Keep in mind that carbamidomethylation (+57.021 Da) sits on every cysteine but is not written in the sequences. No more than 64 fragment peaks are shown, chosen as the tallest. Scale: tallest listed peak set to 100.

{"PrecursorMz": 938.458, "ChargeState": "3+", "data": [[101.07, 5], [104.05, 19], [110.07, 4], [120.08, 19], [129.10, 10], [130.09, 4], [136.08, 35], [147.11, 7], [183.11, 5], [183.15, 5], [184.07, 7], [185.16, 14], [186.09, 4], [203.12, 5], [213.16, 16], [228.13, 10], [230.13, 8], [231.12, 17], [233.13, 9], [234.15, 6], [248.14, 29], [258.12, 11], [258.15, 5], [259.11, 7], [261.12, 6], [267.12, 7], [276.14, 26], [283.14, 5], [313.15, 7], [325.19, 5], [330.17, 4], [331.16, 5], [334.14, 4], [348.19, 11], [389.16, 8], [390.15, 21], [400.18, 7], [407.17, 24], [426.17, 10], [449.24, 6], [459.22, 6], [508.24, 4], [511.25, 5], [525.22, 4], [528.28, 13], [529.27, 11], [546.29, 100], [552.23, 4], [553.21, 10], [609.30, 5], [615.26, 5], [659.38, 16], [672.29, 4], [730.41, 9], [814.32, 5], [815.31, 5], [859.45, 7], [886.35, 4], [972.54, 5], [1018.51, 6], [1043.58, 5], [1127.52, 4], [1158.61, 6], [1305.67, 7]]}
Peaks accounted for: 147.11 [y1 +K]; 1018.51 [y9]; 228.13 [b2 +IN]; 325.19 [b3 +P]; 129.10 [y1-18]; 130.09 [y1-17]; 258.15 [y2-17]; 101.07 [Imm-Q]; 104.05 [Imm-M]; 110.07 [Imm-H]; 136.08 [Imm-Y]
Call: INPYMSNPCHIELILTEADEVVQK - 60%
Measured neutral mass: 2812.352 Da

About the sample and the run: The origin of the sample is Neurospora crassa. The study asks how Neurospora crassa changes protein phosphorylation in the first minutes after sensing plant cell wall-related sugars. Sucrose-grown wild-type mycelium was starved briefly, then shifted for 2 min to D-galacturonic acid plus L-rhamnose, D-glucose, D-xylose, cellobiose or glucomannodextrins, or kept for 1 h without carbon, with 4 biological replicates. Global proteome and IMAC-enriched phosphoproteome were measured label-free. Experimental condition: strain: FGSC 2489; genotype: wild type; medium: Vogel's salts, pre-grown on 2% sucrose; treatment: D-xylose; dose: 2 mM; time: 2 minute. Enzyme used for proteolysis: trypsin. Spectra from Q Exactive.